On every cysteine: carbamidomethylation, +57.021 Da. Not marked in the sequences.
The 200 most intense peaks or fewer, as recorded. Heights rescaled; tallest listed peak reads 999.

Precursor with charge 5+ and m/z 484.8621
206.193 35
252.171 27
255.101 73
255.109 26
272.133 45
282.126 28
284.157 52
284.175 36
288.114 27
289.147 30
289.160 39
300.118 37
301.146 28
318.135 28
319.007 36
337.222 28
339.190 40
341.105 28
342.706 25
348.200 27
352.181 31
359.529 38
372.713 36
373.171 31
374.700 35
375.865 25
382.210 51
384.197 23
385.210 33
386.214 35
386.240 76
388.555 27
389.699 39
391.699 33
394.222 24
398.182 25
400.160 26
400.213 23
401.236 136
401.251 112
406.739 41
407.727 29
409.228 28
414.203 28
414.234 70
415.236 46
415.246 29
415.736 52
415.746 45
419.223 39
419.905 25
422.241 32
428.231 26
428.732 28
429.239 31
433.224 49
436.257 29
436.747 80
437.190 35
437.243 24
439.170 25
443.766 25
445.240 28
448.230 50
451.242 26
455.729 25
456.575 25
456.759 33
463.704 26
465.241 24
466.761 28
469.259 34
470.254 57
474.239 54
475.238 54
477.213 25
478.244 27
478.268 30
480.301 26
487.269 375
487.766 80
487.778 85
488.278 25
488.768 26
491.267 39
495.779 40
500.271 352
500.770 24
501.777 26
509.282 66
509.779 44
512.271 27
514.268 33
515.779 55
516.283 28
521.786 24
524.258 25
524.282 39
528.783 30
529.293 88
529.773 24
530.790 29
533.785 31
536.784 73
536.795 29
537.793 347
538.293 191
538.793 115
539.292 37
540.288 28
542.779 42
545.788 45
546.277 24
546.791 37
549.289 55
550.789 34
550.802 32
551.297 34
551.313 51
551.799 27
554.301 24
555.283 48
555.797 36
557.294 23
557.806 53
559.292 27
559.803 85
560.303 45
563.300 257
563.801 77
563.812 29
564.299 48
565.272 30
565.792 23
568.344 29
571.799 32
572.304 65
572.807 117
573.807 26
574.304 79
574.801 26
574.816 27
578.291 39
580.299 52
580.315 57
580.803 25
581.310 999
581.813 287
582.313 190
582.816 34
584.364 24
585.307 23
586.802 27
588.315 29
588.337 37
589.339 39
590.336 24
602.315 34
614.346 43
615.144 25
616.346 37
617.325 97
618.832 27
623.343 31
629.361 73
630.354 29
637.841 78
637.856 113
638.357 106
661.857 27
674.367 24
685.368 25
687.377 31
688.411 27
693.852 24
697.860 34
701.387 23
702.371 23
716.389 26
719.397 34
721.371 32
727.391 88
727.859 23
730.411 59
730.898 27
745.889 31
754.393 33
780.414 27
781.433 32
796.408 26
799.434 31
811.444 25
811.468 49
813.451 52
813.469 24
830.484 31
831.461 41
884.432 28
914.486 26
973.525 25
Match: SKGKDITVTSELSTTQRLWNR - 99%
Modifications: none; Formula: C103H174N32O35; Calculated monoisotopic mass: 2419.2819 Da; Error: -3.2 ppm; Share of listed intensity explained: 43%; Bond coverage: 14 of 20; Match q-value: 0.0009; Residues whose order the peaks leave open: S1-K4, D5-I6, R17-L18, N20-R21
Annotated peaks: y2-NH3 (272.133), y2 (289.160), y5++ (372.713), int. TQR (386.214), b4 (401.251), int. GKDI (414.234), b8++ (415.246), y6-NH3++ (428.231), y6-NH3++ isotope (428.732), y6++ (436.747), b9-H2O++ (456.759), y3 (475.238), y7-H2O++ (478.268), y7++ (487.269), y7++ isotope (487.766), b10-H2O++ (500.271), b10-H2O++ isotope (500.770), b10++ (509.282), b10++ isotope (509.779), y8-H2O++ (528.783), y8++ (537.793), y8++ isotope (538.293), y8++ 2nd isotope (538.793), y8++ 3rd isotope (539.292), y9-H2O++ (572.304), y9++ (581.310), y9++ isotope (581.813), y9++ 2nd isotope (582.313), y9++ 3rd isotope (582.816), b6 (629.361), b12++ (630.354), y10++ (637.856), y10++ isotope (638.357), y11-NH3++ (693.852), y11++ (702.371), y5-NH3 (727.391), b7 (730.411), y12++ (745.889), y13++ (796.408), b8-H2O (811.468), y7 (973.525)

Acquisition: The origin of the sample is Chromera velia. Sample details: extract: in-gel tryptic digest. Digest: trypsin. Acquired on timsTOF SCP.